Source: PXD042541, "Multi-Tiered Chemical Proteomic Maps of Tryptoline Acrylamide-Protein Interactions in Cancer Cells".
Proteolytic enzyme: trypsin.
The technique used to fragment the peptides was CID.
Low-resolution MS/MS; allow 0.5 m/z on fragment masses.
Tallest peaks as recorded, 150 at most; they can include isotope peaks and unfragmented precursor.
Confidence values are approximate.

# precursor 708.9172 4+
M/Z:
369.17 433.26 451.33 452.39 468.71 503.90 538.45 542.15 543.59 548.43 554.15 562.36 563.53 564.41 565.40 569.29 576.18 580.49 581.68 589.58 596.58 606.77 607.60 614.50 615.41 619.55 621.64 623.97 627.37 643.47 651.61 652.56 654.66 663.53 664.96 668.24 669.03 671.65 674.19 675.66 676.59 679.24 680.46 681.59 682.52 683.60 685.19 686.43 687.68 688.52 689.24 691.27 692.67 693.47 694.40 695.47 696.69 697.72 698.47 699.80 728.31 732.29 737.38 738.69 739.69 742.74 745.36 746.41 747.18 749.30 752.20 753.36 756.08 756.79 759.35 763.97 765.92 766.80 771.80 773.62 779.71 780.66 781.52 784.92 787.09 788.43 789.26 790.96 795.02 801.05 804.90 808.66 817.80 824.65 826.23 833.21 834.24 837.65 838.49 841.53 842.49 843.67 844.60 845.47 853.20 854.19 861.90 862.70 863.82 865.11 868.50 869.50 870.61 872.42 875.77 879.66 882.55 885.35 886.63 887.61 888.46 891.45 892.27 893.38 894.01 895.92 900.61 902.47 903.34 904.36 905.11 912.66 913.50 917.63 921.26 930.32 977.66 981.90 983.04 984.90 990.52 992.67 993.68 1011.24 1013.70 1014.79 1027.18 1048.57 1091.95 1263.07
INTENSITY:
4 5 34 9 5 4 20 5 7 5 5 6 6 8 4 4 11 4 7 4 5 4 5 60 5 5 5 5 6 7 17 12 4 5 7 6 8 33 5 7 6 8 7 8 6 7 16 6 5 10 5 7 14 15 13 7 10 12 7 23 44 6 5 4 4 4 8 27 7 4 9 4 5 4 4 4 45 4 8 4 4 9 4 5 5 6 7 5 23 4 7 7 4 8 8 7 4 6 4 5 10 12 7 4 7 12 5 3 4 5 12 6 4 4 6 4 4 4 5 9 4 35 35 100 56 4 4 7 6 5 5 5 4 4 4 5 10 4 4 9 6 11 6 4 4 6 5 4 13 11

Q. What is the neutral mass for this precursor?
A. 2831.640 Da, where the mass equals 4 times (m/z − 1.00728).

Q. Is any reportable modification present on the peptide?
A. Yes; a TMTpro tag on the N-terminus, a TMTpro tag on K1 and a TMTpro tag on K16.

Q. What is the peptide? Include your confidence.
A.
  [+304.2071]-K[+304.2071]QAFEELRDDLVELSK[+304.2071]	confident, 99%

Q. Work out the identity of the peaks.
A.
451.33 y1
452.39 y1 M+1
538.45 y2
576.18 b9(3+)
614.50 b10(3+)
651.61 y3
671.65 b6(2+)
699.80 y15(3+)
728.31 b13(3+) or b7(2+)
746.41 y10(2+)
765.92 b14(3+)
780.66 y4
781.52 y4 M+1
795.02 b15(3+)
879.66 y5
977.66 b11(2+)
984.90 y14(2+)
992.67 y6
993.68 y6 M+1
1091.95 b13(2+)